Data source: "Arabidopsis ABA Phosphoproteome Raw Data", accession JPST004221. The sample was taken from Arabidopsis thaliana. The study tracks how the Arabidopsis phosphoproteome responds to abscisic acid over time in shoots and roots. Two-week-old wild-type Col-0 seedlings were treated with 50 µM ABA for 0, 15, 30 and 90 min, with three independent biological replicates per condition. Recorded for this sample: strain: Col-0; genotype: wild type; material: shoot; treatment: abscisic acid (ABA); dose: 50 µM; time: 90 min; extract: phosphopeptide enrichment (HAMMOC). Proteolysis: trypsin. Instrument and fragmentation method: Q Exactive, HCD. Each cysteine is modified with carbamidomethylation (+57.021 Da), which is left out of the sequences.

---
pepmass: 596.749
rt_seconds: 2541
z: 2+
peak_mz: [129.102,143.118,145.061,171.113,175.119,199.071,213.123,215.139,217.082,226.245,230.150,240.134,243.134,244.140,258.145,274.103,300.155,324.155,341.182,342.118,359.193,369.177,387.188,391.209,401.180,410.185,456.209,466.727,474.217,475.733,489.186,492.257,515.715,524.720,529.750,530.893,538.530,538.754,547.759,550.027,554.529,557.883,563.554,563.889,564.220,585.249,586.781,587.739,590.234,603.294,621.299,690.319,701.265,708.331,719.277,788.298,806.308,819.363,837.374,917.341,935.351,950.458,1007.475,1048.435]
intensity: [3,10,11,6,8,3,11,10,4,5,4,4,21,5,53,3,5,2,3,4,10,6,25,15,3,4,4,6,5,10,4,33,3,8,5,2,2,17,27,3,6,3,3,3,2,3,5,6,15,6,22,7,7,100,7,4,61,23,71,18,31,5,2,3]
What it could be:
1) SGLESETFS[Phospho]R	0.99
Mods: phosphorylation on S9
Explained intensity: 84%
Bond coverage: 8 of 9
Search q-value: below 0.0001
Precursor neutral mass: 1191.483 Da
Annotation:
- internal-GL-28, 143.12
- b_2, 145.06
- internal-GL, 171.11
- y_1, 175.12
- internal-ES-18, 199.07
- internal-LE-28, 215.14
- internal-ES, 217.08
- a_3, 230.15
- b_3-18, 240.13
- internal-LE, 243.13
- y_2-98, 244.14
- b_3, 258.15
- internal-GLE, 300.16
- y_2, 342.12
- a_4, 359.19
- b_4-18, 369.18
- b_4, 387.19
- y_3-98, 391.21
- b_5-18, 456.21
- b_5, 474.22
- y_8-98^2, 475.73
- y_3, 489.19
- y_4-98, 492.26
- y_8-18^2, 515.72
- y_8^2, 524.72
- prec-98^2, 547.76
- b_6-18, 585.25
- prec-18^2, 587.74
- y_4, 590.23
- y_5-98, 621.30
- y_5-18, 701.27
- y_6-98, 708.33
- y_5, 719.28
- y_6-18, 788.30
- y_6, 806.31
- y_7-98, 837.37
- y_7-18, 917.34
- y_7, 935.35
- y_8-98, 950.46
- y_9-98, 1007.48
- y_8, 1048.44